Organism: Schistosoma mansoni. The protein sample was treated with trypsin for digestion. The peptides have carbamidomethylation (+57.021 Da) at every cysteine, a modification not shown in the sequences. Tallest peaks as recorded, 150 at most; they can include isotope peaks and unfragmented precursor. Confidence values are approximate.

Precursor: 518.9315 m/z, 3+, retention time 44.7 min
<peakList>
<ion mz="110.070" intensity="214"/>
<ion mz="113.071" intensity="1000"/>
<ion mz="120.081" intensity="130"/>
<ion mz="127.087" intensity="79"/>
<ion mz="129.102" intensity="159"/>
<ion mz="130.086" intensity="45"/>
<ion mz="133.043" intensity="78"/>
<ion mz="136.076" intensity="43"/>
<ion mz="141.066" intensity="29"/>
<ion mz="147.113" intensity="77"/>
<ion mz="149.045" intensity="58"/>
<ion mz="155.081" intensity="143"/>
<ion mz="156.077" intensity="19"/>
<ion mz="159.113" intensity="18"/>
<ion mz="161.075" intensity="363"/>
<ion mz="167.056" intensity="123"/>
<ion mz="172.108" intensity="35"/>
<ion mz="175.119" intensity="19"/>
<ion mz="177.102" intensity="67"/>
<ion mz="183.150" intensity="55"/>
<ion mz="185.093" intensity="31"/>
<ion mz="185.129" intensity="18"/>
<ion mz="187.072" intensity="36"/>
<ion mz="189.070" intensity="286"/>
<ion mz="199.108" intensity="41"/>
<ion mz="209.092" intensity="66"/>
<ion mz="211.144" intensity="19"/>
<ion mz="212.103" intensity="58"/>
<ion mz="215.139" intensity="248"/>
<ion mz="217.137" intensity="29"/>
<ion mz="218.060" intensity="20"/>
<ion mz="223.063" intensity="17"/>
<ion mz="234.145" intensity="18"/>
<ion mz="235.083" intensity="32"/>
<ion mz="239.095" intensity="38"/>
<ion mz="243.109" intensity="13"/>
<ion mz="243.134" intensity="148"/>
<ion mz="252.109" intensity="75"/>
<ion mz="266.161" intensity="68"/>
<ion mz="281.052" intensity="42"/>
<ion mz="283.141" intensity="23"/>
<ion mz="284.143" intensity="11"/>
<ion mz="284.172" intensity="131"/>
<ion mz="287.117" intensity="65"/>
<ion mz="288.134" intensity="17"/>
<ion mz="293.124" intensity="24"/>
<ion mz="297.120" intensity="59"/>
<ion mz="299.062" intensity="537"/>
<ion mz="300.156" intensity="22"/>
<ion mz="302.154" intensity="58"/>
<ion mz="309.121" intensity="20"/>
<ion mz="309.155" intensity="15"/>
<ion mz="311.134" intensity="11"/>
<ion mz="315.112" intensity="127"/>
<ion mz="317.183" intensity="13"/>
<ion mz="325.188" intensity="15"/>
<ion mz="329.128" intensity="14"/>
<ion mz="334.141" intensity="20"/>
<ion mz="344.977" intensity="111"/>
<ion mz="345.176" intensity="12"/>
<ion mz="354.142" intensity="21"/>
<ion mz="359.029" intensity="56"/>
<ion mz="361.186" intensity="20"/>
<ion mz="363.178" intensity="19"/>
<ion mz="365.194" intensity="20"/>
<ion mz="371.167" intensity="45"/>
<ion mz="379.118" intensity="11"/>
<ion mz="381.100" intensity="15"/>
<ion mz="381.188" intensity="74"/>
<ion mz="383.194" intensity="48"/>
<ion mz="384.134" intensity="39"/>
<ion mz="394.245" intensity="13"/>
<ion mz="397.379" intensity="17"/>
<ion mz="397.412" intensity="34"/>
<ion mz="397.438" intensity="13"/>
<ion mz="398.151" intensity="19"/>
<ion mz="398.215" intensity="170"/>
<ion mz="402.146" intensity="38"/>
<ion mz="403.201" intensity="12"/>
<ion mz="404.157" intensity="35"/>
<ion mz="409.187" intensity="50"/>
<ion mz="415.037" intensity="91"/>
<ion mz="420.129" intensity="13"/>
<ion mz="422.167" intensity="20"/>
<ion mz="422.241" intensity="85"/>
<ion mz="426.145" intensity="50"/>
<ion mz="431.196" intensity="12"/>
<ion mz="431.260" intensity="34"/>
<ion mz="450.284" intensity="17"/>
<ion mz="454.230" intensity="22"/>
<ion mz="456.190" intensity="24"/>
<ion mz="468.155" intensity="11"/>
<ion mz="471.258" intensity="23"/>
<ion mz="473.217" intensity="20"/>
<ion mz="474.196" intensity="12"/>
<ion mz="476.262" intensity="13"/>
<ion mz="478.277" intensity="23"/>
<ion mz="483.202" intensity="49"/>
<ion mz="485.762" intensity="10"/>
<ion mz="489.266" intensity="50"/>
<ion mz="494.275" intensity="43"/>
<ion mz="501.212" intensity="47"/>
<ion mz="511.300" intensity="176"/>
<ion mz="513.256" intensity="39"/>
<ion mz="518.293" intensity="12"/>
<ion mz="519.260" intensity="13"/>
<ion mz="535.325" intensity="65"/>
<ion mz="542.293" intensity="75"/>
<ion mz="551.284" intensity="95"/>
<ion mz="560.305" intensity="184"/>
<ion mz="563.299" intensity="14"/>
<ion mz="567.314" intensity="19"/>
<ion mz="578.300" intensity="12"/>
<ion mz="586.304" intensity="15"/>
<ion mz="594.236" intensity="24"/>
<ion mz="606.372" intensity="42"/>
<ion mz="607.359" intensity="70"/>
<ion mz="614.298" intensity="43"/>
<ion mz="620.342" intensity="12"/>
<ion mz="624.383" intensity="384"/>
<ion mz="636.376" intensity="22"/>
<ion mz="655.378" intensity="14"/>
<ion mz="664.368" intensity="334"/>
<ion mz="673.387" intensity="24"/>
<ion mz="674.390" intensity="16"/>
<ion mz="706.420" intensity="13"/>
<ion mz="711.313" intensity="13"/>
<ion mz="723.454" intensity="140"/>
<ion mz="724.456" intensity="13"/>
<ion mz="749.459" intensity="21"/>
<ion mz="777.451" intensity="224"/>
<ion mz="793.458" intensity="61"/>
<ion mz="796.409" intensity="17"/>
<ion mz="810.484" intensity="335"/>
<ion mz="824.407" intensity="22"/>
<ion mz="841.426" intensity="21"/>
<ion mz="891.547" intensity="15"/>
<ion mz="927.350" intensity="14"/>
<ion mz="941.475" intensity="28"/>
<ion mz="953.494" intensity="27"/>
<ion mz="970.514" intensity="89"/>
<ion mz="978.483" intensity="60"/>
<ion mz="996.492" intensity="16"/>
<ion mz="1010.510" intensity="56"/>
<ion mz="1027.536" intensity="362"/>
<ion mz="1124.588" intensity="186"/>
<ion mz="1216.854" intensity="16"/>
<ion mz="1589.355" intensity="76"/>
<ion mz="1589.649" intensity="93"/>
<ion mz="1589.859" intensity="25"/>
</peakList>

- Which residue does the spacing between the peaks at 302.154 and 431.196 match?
  The gap equals 129.042 and corresponds to glutamate (E), which has a residue mass of 129.043.

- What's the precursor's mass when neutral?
  1553.773 Da, the result of (m/z minus 1.00728) times 3.

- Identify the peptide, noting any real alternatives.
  {"GMLEPGCSVLLNHK": "99%"}

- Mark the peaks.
  147.113 y1; 284.172 y2; 398.215 y3; 511.300 y4; 624.383 y5; 723.454 y6; 810.484 y7; 970.514 y8; 485.762 y8^2; 1027.536 y9; 1124.588 y10; 189.070 b2; 302.154 b3; 431.196 b4; 129.102 y1-H2O; 130.086 y1-NH3; 266.161 y2-H2O; 381.188 y3-NH3; 494.275 y4-NH3; 607.359 y5-NH3; 706.420 y6-NH3; 793.458 y7-NH3; 953.494 y8-NH3; 1010.510 y9-NH3; 161.075 a2; 403.201 a4; 513.256 parent-NH3^3; 315.112 internal PGC; 365.194 internal LNH; 402.146 internal PGCS; 404.157 internal GCSV; 478.277 internal LLNH; 501.212 internal PGCSV; 614.298 internal PGCSVL; 110.070 H immonium; 133.043 C(cam) immonium; 724.456 y6 iso1

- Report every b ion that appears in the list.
  b2, b3 and b4.

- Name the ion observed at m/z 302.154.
  Identity of m/z 302.154: b3 - the first 3 residues (GML), charge 1+.

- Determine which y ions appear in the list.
  y1, y2, y3, y4, y5, y6, y7, y8, y9 and y10.